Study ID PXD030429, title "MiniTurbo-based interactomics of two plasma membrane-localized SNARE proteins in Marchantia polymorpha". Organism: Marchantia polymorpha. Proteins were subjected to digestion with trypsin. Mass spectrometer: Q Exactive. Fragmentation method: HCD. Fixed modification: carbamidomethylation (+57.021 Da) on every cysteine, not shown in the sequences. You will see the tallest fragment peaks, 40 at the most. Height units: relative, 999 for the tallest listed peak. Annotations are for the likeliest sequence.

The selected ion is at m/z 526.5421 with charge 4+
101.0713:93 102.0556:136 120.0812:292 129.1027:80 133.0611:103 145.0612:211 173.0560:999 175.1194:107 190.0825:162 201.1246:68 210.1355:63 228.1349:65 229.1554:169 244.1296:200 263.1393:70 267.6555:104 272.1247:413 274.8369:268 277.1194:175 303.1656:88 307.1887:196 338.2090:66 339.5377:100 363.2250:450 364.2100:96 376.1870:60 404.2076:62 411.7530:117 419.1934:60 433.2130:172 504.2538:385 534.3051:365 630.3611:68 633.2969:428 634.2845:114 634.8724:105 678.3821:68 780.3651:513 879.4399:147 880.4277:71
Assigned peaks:
101.0713 immonium Q
175.1194 y_1
267.6555 y_4++
274.8369 b_7+++
307.1887 b_8+++
339.5377 b_9+++
363.2250 b_6++
411.7530 b_7++
534.3051 y_4
Proposed peptide: RTPTRLPPPPPGSSQPVYR 90%
Modified residues: none
Calculated mass: 2102.1385 Da
Error: +0.4 ppm
Matched intensity: 24%
Bond coverage: 6 of 18
From protein: dynamin GTPase (AXG93_1838s1110, A0A176WGT2)
Protein positions: 936-954
Taxon: Marchantia polymorpha
Observed mass: 2102.139 Da